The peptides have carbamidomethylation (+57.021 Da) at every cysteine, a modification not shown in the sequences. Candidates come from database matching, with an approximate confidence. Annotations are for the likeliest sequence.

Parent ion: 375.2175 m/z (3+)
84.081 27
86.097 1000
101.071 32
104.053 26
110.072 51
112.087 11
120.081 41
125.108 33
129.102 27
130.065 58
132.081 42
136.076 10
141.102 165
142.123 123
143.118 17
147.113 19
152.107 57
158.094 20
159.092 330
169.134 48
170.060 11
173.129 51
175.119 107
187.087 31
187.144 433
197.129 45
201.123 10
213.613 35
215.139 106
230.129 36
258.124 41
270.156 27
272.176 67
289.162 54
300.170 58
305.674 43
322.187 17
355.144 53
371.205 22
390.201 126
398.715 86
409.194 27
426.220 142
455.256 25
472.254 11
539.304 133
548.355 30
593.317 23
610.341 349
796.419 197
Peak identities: y1 +R 175.119, y2 +N 289.162, y3 +H 426.220, y3²⁺ 213.613, y4 +L 539.304, y4²⁺ 270.156, y5 +A 610.341, y5²⁺ 305.674, y6 +W 796.419, y6²⁺ 398.715, y7²⁺ +L 455.256, b2 +LT 215.139, y1-NH3 158.094, y3-NH3 409.194, y5-NH3 593.317, y6-NH3²⁺ 390.201, b2-H2O 197.129, a2 187.144, internal WA-CO 230.129, internal WA 258.124, internal LW-CO 272.176, internal LW 300.170, internal ALH 322.187, internal LWA 371.205, internal TLWA 472.254, L/I immonium 86.097, H immonium 110.072, R-NH3 immonium 112.087, W immonium 159.092
Putative peptide: LTLWALHNR
Estimated probability: 99%
Alternative assignments: none
Modified residues: none; Molecular formula: C52H82N16O12; Backbone bonds with an ion: 7 of 8; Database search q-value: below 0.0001; Taxon: Myxococcus xanthus; Observed mass: 1122.631 Da; Residues the ladder does not order: L1-T2

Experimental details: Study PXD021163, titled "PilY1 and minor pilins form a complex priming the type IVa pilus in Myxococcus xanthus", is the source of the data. The biological source of the sample is Myxococcus xanthus DK 1622. Recorded for this sample: strain: DK1622 derivative. The protein sample was treated with trypsin for digestion. Acquired on Q Exactive.